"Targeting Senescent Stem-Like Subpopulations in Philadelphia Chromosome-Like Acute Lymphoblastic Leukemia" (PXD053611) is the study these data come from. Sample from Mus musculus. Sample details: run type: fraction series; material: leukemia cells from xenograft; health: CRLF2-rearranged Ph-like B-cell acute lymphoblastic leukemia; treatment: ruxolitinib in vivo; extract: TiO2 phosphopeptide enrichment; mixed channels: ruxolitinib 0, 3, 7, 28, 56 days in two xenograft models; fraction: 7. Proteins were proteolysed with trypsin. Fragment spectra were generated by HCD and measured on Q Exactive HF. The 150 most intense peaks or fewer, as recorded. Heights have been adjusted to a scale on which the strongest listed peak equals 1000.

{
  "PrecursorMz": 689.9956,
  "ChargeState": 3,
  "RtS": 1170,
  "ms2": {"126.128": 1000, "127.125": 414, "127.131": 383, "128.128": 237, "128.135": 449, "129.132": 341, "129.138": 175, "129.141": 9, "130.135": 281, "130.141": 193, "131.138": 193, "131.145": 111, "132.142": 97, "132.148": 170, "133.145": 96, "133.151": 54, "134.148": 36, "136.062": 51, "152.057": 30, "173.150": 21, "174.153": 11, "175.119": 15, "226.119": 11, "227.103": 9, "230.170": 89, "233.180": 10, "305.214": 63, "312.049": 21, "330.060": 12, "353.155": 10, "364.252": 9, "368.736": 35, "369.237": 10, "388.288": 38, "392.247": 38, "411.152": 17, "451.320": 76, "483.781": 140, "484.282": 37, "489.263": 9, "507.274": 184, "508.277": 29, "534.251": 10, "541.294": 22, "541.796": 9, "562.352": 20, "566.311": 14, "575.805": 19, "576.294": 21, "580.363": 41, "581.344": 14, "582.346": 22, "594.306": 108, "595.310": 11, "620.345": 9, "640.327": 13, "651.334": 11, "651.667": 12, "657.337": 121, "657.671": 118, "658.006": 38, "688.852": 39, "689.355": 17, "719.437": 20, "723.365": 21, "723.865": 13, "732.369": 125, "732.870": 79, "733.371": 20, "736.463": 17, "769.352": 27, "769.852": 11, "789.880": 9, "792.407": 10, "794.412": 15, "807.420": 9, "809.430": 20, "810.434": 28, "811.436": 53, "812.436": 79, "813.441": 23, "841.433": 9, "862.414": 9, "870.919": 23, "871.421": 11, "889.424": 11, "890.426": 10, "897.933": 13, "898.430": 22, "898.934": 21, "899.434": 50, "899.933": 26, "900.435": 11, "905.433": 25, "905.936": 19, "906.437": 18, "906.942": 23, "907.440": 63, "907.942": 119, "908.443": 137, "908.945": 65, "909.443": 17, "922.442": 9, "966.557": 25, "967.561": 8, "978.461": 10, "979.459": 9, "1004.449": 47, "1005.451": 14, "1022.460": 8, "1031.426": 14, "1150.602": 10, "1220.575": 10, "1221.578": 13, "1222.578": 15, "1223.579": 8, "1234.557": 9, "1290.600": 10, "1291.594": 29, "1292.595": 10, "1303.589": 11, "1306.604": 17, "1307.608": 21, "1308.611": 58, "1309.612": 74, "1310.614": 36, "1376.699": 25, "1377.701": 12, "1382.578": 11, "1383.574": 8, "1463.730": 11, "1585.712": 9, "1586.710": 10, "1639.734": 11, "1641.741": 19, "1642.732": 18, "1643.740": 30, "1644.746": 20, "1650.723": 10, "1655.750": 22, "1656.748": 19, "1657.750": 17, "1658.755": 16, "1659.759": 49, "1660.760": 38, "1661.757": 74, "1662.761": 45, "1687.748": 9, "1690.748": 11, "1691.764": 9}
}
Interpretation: [TMTpro]-SDSPES[Phospho]DTEREK[TMTpro]
Certainty: 0.99
Modifications: a TMTpro tag on the N-terminus, phosphorylation on S6 and a TMTpro tag on K12
Theoretical neutral mass: 2066.9655 Da
Backbone bonds with an ion: 8 of 11
Protein: Pre-mRNA-processing factor 40 homolog A (Prpf40a, Q9R1C7)
Position in protein: 879-890
Measured neutral mass: 2066.965 Da
Residues whose order the peaks leave open: P4-S6, T8-E9
Fragment assignments:
reporter ion 126.128
reporter ion 127.125
reporter ion 127.131
reporter ion 128.128
reporter ion 128.135
reporter ion 129.132
reporter ion 129.138
reporter ion 129.141
reporter ion 130.135
reporter ion 130.141
reporter ion 131.138
reporter ion 131.145
reporter ion 132.142
reporter ion 132.148
reporter ion 133.145
reporter ion 133.151
reporter ion 134.148
internal PE 227.103
cleaved tag 305.214
a1 364.252
y3 2+ 368.736
y3 2+ 13C 369.237
b1 392.247
y1 451.320
y5 2+ 483.781
y5 2+ 13C 484.282
b2-H2O 489.263
b2 507.274
b2 13C 508.277
y6 2+ 541.294
y6 2+ 13C 541.796
y2-H2O 562.352
a3 566.311
y7-H3PO4 2+ 575.805
b3-H2O 576.294
y2 580.363
b3 594.306
b3 13C 595.310
y8-H3PO4 2+ 640.327
prec-H3PO4 3+ 657.337
prec-H3PO4 3+ 13C 657.671
prec-H3PO4 3+ 13C2 658.006
y3-NH3 719.437
y10-H3PO4 2+ 732.369
y10-H3PO4 2+ 13C 732.870
y10-H3PO4 2+ 13C2 733.371
y3 736.463
y11-H3PO4 2+ 789.880
b6-H3PO4 889.424
b6-H3PO4 13C 890.426
y5 966.557
y5 13C 967.561
b7-H3PO4 1004.449
b7-H3PO4 13C 1005.451
y7-H3PO4 1150.602
y9-H3PO4 1376.699
y9-H3PO4 13C 1377.701
y10-H3PO4 1463.730